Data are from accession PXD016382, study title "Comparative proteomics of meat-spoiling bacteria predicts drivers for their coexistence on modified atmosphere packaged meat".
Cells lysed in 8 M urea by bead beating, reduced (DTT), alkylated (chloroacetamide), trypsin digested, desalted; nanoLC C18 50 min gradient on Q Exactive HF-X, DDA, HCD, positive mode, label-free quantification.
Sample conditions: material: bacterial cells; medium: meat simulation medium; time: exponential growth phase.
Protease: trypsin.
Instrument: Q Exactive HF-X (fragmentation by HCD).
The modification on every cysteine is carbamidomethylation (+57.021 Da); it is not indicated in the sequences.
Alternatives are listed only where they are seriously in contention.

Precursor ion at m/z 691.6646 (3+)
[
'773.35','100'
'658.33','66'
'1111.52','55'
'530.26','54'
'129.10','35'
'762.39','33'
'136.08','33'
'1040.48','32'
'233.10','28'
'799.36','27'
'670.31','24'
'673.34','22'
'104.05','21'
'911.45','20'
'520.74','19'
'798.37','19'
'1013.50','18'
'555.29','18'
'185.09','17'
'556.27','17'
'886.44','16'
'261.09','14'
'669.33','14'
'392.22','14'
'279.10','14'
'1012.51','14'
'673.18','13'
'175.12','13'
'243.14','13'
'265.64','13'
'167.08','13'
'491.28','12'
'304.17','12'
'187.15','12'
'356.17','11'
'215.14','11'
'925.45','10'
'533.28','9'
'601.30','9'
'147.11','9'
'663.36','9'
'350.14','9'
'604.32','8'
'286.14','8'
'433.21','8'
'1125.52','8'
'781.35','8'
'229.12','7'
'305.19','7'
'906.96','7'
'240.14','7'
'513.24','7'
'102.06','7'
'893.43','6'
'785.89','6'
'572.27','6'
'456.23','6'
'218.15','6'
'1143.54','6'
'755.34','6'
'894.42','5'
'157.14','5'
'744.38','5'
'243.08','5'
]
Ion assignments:
ion	m/z
a1	102.06
immonium M	104.05
y1-H2O	129.10
immonium Y	136.08
y1	147.11
y2	218.15
a2	233.10
b2-H2O	243.08
b2	261.09
y3	305.19
b3-H2O	356.17
y4	392.22
int. SMTL	433.21
y8++	456.23
y5	555.29
y6	669.33
y7-NH3	781.35
y14++	785.89
y7	798.37
y8-NH3	894.42
y16++	906.96
y8	911.45
y9	1012.51
y10	1143.54
Peptide: EMLEKPN(+0.98)SMTLENYSSAK
Confidence in the match: about even
Close rivals: EMLEKPNSMTLEN(+0.98)YSSAK - less likely
Precursor neutral mass: 2071.972 Da